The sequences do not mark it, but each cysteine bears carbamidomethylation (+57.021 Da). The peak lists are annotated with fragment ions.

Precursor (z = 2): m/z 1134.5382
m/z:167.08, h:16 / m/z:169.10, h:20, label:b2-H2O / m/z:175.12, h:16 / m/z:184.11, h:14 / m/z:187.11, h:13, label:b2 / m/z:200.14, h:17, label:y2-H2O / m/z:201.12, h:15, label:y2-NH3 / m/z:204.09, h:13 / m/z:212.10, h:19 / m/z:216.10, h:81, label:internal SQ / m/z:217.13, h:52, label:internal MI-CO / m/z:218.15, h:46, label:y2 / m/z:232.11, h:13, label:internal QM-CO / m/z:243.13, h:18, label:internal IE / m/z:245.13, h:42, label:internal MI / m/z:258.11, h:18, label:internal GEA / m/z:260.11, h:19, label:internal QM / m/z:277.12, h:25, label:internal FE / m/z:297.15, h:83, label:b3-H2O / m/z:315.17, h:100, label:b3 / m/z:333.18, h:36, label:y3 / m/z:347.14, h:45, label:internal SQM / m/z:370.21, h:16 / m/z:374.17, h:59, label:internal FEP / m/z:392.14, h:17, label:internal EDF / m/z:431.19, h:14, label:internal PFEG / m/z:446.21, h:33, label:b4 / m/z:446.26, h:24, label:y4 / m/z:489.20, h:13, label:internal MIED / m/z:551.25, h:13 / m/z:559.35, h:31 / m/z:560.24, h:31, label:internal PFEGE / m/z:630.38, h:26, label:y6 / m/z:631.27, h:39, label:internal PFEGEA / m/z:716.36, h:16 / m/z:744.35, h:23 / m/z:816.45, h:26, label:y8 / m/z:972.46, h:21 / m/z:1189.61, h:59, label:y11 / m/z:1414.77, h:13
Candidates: {"VSQMIEDFEPFEGEALLDAK": "99%"}
Theoretical neutral mass: 2267.0668 Da; Share of listed intensity explained: 82%; Backbone bonds with an ion: 9 of 19; Neutral mass: 2267.062 Da; Residues the ladder does not order: V1-S2, I5-E9, P10-E12, G13-E14, A15-L16, A19-K20

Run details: The proteins underwent trypsin digestion. Which fragmentation method? HCD.